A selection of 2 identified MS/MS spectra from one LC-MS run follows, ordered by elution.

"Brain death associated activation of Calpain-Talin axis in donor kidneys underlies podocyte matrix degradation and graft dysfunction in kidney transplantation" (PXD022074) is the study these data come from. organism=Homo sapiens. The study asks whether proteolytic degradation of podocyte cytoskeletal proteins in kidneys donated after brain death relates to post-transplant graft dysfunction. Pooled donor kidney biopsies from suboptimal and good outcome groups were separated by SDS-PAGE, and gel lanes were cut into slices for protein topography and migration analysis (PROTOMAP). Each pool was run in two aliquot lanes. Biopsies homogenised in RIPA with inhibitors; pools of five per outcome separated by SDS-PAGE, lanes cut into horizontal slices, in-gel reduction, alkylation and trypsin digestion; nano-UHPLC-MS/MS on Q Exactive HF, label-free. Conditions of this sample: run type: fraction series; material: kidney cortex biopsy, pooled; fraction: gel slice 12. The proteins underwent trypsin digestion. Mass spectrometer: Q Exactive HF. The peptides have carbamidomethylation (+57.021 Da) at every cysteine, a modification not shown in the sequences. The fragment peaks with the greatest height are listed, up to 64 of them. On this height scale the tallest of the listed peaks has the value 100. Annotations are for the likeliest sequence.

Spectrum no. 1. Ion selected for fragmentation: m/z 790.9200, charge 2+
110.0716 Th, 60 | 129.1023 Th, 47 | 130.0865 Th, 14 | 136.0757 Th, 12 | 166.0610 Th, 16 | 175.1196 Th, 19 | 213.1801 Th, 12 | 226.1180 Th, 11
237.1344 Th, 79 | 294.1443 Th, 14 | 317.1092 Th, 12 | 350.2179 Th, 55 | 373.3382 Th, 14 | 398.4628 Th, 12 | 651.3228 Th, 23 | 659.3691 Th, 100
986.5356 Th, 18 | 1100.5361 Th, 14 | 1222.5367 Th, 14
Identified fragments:
| m/z | ion |
|---|---|
| 659.3691 | y7 |
| 986.5356 | y10 |
| 237.1344 | b2 |
| 350.2179 | b3 |
| 129.1023 | y1-H2O |
| 130.0865 | y1-NH3 |
| 110.0716 | imm. H |
Putative peptide: VHLMNPMVPGLTGSK (probable)
Precursor mass error: +2.5 ppm
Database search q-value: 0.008

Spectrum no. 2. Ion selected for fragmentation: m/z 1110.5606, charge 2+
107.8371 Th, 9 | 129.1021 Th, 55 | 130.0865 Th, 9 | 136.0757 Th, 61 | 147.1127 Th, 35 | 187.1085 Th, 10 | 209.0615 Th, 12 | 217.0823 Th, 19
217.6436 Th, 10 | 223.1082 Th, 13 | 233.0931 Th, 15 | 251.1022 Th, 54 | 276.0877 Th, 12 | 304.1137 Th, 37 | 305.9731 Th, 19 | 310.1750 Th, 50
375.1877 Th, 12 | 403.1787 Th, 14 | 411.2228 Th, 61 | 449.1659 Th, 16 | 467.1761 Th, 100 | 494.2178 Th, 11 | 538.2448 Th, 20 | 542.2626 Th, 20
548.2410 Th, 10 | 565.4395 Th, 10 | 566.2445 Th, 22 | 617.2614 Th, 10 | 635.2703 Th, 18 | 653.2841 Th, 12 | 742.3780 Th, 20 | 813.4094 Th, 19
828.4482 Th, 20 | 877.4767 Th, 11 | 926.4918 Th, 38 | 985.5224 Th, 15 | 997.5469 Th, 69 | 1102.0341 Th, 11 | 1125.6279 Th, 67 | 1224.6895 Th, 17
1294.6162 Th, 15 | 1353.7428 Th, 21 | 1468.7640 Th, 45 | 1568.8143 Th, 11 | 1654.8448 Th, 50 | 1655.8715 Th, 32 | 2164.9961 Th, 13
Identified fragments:
| m/z | ion |
|---|---|
| 147.1127 | y1 |
| 310.1750 | y2 |
| 411.2228 | y3 |
| 542.2626 | y4 |
| 742.3780 | y6 |
| 813.4094 | y7 |
| 926.4918 | y8 |
| 997.5469 | y9 |
| 1125.6279 | y10 |
| 1224.6895 | y11 |
| 1353.7428 | y12 |
| 1468.7640 | y13 |
| 1654.8448 | y15 |
| 877.4767 | y16^2 |
| 985.5224 | y18^2 |
| 251.1022 | b2 |
| 467.1761 | b4 |
| 566.2445 | b5 |
| 653.2841 | b6 |
| 1294.6162 | b12 |
| 129.1021 | y1-H2O |
| 130.0865 | y1-NH3 |
| 233.0931 | b2-H2O |
| 449.1659 | b4-H2O |
| 548.2410 | b5-H2O |
| 635.2703 | b6-H2O |
| 223.1082 | a2 |
| 1102.0341 | prec-NH3^2 |
| 187.1085 | internal VS |
| 217.0823 | internal TD |
| 304.1137 | internal STD |
| 403.1787 | internal STDV |
| 136.0757 | imm. Y |
Putative peptide: YSTDVSVDEVKALASLMTYK (confident)
Precursor mass error: +1.6 ppm
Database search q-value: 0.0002